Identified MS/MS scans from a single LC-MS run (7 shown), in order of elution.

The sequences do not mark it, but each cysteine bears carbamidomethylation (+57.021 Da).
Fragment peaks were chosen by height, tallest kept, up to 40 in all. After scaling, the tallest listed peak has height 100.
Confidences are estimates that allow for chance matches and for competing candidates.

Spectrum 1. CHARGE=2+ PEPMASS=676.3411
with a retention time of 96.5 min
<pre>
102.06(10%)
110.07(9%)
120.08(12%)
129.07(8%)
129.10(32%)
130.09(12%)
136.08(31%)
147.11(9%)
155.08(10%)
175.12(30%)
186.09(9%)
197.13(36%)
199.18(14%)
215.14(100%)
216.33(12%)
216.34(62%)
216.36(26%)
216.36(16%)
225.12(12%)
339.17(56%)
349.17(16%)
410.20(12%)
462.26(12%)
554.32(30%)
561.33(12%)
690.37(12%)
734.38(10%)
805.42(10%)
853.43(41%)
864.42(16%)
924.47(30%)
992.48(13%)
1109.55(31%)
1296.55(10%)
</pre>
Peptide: EINAAYEVLSDK
Estimated confidence: secure, 99%
Cleavages seen: 8 of 11 | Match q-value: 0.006 | Measured neutral mass: 1350.668 Da
Fragment annotation:
147.11	y1
349.17	y3
462.26	y4
561.33	y5
690.37	y6
853.43	y7
924.47	y8
1109.55	y10
129.10	y1-H2O
130.09	y1-NH3
225.12	b2-H2O
339.17	b3-H2O
410.20	b4-H2O
102.06	a1
215.14	a2
186.09	NA internal
136.08	imm Y

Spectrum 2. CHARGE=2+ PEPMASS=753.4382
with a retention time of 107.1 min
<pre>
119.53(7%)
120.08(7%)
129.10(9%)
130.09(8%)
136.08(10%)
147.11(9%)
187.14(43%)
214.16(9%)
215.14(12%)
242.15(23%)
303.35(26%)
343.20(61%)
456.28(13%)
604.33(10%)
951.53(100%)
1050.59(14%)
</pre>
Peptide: TIQIVPHITNEIK
Estimated confidence: secure, 99%
Cleavages seen: 6 of 12 | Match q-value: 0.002 | Measured neutral mass: 1504.862 Da
Fragment annotation:
147.11	y1
604.33	y5
951.53	y8
1050.59	y9
215.14	b2
343.20	b3
456.28	b4
129.10	y1-H2O
130.09	y1-NH3
187.14	a2
214.16	IQ-CO internal
242.15	IQ internal

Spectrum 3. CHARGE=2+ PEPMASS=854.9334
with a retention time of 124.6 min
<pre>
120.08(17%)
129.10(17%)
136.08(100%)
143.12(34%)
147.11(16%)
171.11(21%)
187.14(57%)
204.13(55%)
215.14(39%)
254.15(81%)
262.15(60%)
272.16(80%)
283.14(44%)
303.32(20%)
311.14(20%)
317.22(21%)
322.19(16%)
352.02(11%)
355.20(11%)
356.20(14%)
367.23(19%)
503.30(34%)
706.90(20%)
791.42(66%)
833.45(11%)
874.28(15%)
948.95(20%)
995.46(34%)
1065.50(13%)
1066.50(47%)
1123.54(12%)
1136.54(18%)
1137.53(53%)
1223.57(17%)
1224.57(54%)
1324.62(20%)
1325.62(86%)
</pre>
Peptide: GITITSAATTCEWLGK
Estimated confidence: secure, 99%
Cleavages seen: 10 of 15 | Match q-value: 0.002 | Measured neutral mass: 1707.852 Da
Fragment annotation:
147.11	y1
204.13	y2
317.22	y3
503.30	y4
1065.50	y9
1136.54	y10
1223.57	y11
1324.62	y12
171.11	b2
272.16	b3
129.10	y1-H2O
254.15	b3-H2O
367.23	b4-H2O
143.12	a2

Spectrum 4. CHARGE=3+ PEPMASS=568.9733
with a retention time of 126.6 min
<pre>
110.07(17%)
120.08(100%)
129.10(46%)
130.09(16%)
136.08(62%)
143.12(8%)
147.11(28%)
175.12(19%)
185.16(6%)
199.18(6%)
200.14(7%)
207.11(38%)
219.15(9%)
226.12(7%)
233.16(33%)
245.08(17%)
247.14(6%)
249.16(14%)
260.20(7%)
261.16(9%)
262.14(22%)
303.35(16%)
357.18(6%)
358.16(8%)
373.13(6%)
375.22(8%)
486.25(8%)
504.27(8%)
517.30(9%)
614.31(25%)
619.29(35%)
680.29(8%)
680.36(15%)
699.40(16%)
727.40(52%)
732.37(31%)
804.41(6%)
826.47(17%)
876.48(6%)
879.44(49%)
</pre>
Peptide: KIEEGGIVFIDEIDK
Estimated confidence: secure, 99%
Cleavages seen: 9 of 14 | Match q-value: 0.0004 | Measured neutral mass: 1703.898 Da
Fragment annotation:
147.11	y1
262.14	y2
375.22	y3
504.27	y4
619.29	y5
732.37	y6
879.44	y7
614.31	b6
727.40	b7
826.47	b8
129.10	y1-H2O
130.09	y1-NH3
486.25	y4-H2O
699.40	a7
219.15	VF-CO internal
233.16	FI-CO internal
245.08	DE internal
247.14	VF internal
261.16	FI internal
357.18	EGGI internal
358.16	IDE internal
373.13	EEGG internal
120.08	imm F

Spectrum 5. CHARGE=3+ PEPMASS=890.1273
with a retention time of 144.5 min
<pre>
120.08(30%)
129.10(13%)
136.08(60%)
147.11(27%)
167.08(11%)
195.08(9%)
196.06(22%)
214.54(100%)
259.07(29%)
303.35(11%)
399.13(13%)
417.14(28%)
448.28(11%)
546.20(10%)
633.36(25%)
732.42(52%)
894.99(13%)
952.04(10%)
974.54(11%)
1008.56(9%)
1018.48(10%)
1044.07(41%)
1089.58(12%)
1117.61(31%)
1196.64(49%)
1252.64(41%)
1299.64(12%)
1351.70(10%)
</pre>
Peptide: EM(ox)GTFANLRPAIVYDELVNASTLK
Estimated confidence: secure, 99%
Cleavages seen: 13 of 23 | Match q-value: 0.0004 | Measured neutral mass: 2667.360 Da
Fragment annotation:
147.11	y1
448.28	y4
633.36	y6
732.42	y7
974.54	y9
1089.58	y10
1252.64	y11
1351.70	y12
894.99	y16 2+
1008.56	y18 2+
1044.07	y19 2+
1117.61	y20 2+
1196.64	y22 2+
129.10	y1-H2O
259.07	b2-H2O
417.14	b4-H2O
1018.48	b9-H2O
1299.64	b12-H2O
120.08	imm F
136.08	imm Y

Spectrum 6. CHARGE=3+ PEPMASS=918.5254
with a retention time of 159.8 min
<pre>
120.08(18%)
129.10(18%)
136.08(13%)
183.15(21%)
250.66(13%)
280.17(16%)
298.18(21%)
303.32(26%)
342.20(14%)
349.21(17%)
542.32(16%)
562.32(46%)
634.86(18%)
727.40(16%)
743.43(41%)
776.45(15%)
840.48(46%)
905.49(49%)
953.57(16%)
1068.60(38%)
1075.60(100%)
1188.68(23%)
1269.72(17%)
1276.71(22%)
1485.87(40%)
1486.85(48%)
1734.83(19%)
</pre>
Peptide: GDVKDVLLLDVTPLSLGIETLGGVTTK
Estimated confidence: probable, 90%
Cleavages seen: 11 of 26 | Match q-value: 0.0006 | Measured neutral mass: 2752.554 Da
Fragment annotation:
349.21	y3
562.32	y6
776.45	y8
905.49	y9
1075.60	y11
1188.68	y12
1485.87	y15
743.43	y15 2+
727.40	b7
840.48	b8
953.57	b9
1068.60	b10
634.86	b12 2+
129.10	y1-H2O
280.17	VTP-H2O internal
298.18	VTP internal
342.20	LLD internal

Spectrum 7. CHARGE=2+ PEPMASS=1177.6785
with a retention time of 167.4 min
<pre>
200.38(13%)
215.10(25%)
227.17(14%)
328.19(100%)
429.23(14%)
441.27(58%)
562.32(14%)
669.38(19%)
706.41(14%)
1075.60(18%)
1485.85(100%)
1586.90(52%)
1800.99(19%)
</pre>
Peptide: DVLLLDVTPLSLGIETLGGVTTK
Estimated confidence: probable, 90%
Cleavages seen: 9 of 22 | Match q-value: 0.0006 | Measured neutral mass: 2353.342 Da
Fragment annotation:
562.32	y6
1075.60	y11
1485.85	y15
1586.90	y16
1800.99	y18
215.10	b2
328.19	b3
441.27	b4
669.38	b6
227.17	LL internal
429.23	LDVT internal

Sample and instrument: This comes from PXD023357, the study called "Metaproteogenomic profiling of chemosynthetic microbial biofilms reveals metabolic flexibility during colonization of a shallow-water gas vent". Metaproteogenomic study of filamentous chemosynthetic microbial biofilms at a shallow-water CO2/H2S gas vent, comparing a young biofilm (grown 4 days on glass slides) with an established filament community on rocks. One sample of each stage was analysed by label-free metaproteomics, with metagenomes used for protein identification. The sample: organism: microbial mat metagenome (Epsilon- and Gammaproteobacteria); material: filamentous microbial biofilm; setting: shallow-water marine gas vent, about 3 m depth; extract: total protein, Laemmli buffer and urea, in-gel trypsin digest; method: label-free nanoLC-MS/MS, C18, Q Exactive HF, data-dependent acquisition. Digestion protease: trypsin.